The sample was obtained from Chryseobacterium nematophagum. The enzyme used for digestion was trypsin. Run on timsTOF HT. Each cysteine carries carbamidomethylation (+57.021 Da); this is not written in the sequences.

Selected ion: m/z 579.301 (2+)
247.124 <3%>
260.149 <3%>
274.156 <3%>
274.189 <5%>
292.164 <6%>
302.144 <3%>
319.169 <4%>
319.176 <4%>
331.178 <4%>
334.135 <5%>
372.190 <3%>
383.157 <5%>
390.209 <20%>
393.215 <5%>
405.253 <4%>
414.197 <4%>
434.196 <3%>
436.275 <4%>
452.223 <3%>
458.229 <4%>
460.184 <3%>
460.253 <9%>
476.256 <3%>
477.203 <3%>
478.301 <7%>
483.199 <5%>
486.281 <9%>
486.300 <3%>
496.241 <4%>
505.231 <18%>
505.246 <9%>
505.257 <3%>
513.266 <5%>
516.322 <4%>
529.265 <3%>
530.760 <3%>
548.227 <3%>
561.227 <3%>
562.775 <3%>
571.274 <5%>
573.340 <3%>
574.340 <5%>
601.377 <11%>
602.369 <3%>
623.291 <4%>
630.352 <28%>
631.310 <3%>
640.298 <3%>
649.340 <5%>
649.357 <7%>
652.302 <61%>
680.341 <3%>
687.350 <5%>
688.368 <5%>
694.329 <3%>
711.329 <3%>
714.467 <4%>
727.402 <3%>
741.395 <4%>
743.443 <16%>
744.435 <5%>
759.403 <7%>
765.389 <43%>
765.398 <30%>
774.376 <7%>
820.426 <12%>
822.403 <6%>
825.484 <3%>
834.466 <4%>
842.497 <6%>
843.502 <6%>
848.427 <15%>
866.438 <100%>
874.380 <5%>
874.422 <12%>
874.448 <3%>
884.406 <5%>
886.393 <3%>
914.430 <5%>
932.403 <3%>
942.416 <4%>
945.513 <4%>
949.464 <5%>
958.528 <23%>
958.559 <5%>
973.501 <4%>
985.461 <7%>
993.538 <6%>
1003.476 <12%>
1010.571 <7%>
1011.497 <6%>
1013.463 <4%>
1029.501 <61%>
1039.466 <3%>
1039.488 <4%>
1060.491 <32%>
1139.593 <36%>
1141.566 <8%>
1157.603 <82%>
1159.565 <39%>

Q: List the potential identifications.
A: KYTLFDASGR
P(correct): 99%

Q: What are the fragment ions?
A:
274.156  b2-H2O
292.164  b2
302.144  y3-NH3
319.169  y3
390.209  y4
393.215  b3
505.231  y5
652.302  y6
765.389  y7
822.403  b7-NH3
848.427  y8-H2O
866.438  y8
1011.497  y9-H2O
1029.501  y9

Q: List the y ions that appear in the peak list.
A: y3, y4, y5, y6, y7, y8 and y9.

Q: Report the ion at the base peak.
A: That's y8 at m/z 866.438, in other words the last 8 residues (TLFDASGR), charge 1+.